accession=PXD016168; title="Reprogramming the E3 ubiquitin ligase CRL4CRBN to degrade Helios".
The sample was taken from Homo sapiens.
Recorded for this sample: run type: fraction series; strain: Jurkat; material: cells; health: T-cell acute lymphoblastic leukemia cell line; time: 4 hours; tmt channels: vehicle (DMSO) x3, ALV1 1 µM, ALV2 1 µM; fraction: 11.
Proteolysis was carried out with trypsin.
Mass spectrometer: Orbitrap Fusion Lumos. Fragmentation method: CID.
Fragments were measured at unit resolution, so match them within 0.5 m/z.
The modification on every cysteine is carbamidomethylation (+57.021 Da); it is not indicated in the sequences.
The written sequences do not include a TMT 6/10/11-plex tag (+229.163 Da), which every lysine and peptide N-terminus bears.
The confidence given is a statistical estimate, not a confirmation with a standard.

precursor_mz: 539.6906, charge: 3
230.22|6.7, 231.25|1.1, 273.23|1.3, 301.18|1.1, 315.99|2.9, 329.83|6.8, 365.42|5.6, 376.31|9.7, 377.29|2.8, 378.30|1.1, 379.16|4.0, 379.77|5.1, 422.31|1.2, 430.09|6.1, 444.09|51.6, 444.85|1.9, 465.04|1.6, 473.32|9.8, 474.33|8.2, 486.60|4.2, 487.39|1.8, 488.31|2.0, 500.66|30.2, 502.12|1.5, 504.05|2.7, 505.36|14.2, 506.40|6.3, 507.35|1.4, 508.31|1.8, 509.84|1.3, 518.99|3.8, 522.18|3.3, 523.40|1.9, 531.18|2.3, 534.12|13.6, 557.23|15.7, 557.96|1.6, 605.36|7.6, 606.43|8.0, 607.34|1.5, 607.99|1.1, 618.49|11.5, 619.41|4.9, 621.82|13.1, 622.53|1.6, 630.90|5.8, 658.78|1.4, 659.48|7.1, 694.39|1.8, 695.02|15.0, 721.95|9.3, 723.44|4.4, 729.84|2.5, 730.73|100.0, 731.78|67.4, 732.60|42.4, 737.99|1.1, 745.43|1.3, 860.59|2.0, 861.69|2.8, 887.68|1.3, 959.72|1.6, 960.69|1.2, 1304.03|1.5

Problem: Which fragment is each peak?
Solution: y1 376.31; y2 505.36; y3 618.49; y5 860.59; b2^2 329.83; b4^2 444.09; b5^2 500.66; b6^2 557.23; b7^2 621.82; y2-NH3 488.31; p-H2O^3 534.12; y1 M+1 377.29; y2 M+1 506.40; y3 M+1 619.41

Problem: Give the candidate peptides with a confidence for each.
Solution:
- AKVELIEK - 99%

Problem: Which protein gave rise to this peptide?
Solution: Centromere protein F (CENPF, P49454), residues 325 to 332.

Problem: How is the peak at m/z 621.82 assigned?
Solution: The ion at m/z 621.82 is b7^2, corresponding to the first 7 residues (AKVELIE), charge 2+.